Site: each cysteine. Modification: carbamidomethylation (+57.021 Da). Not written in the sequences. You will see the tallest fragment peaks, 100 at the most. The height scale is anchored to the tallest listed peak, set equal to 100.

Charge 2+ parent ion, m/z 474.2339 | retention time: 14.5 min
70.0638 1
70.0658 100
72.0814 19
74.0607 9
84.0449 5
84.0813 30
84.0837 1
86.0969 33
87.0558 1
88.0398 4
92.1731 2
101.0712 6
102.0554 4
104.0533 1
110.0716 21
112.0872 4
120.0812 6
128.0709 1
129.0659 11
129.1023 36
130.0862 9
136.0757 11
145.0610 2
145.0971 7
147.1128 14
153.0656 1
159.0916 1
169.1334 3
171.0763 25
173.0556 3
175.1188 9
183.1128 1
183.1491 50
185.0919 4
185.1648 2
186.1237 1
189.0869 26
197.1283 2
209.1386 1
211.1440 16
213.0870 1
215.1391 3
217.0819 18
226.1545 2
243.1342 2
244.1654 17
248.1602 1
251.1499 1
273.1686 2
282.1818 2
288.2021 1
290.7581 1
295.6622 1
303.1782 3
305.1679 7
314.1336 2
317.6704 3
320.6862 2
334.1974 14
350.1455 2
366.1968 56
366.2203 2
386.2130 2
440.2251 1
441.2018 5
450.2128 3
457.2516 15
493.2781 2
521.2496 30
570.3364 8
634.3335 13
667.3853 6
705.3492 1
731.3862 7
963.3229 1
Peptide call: TDPLAM[Oxidation]QR
Certainty: confident, 99%
Mods: oxidation on M6
Molecular formula: C38H66N12O14S
Precursor mass error: -1.0 ppm
Explained intensity: 62%
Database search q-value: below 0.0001
Taxon: Aliivibrio salmonicida
Observed mass: 946.453 Da
Peak identities: 70.0658 [imm. P]; 74.0607 [a1+]; 84.0449 [imm. Q-NH3]; 86.0969 [imm. L/I]; 88.0398 [imm. D]; 101.0712 [imm. Q]; 104.0533 [imm. M]; 112.0872 [imm. R-NH3]; 175.1188 [y1+]; 183.1491 [PL-CO internal]; 185.0919 [DP-CO internal]; 189.0869 [a2+]; 211.1440 [PL internal]; 213.0870 [DP internal]; 217.0819 [b2+]; 282.1818 [PLA internal]; 303.1782 [y2+]; 314.1336 [b3+]; 317.6704 [y5++]; 334.1974 [y6-CH4SO++]; 366.1968 [y6++]; 386.2130 [y3-CH4SO+]; 450.2128 [y3+]; 457.2516 [y4-CH4SO+]; 521.2496 [y4+]; 570.3364 [y5-CH4SO+]; 634.3335 [y5+]; 667.3853 [y6-CH4SO+]; 731.3862 [y6+]

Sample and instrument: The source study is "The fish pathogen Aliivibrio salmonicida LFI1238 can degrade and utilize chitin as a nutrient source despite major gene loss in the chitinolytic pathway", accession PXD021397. Organism of origin: Aliivibrio salmonicida LFI1238. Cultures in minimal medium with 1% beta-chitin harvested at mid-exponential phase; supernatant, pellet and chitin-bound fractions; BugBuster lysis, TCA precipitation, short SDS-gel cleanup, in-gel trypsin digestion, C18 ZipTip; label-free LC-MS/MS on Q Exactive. Protease for the digest: trypsin. For these measurements the instrument was Q Exactive and fragmentation was done by HCD.